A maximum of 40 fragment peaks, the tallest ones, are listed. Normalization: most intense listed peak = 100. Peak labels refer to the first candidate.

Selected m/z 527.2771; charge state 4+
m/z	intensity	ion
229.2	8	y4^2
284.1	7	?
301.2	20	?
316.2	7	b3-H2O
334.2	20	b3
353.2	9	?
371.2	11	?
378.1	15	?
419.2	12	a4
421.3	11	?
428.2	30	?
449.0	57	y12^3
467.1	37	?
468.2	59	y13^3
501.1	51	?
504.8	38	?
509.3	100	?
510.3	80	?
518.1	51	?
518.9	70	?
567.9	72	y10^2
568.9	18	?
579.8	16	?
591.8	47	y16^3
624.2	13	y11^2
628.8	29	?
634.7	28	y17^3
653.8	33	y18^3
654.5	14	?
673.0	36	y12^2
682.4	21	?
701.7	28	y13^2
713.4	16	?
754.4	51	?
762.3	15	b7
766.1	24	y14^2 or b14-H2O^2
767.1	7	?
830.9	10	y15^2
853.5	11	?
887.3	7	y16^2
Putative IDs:
1) FGEIEEGPLGLDKYTGRPK: high, 99%
Mods: none
Chemical formula: C95H148N24O30
Calculated monoisotopic mass: 2105.0793 Da
Mass error: -0.0 ppm
Cleavages seen: 9 of 18
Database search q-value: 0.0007
Source protein: UBP1-associated protein 2A (UBA2A, Q9LES2)
Species: Arabidopsis thaliana
Precursor neutral mass: 2105.079 Da

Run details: The sample under study is from Arabidopsis thaliana. Proteins were digested with trypsin. Acquired on LTQ Orbitrap Velos. Low-resolution MS/MS; allow 0.5 m/z on fragment masses.